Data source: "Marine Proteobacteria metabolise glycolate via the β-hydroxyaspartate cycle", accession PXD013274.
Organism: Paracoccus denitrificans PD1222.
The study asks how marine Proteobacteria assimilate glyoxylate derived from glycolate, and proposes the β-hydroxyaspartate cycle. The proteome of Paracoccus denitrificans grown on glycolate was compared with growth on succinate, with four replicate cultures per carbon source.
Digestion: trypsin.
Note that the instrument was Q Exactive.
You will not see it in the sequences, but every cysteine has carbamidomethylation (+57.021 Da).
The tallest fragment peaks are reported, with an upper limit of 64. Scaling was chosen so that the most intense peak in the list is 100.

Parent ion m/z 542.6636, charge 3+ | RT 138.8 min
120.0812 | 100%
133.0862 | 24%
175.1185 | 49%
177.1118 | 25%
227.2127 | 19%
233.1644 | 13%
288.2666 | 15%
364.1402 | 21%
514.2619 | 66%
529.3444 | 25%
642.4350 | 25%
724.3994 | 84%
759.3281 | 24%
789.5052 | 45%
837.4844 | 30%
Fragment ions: [(175.1185, "y1"), (529.3444, "y4"), (642.4350, "y5"), (789.5052, "y6"), (514.2619, "b4"), (724.3994, "b6"), (837.4844, "b7"), (120.0812, "imm(F)")]
First choice: REDIPLLFLQLLR - confident
Mods: none
Formula: C76H128N20O19
Calculated mass: 1624.9665 Da
Precursor error: +1.5 ppm
Backbone bonds with an ion: 6 of 12
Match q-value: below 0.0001
Organism: Paracoccus denitrificans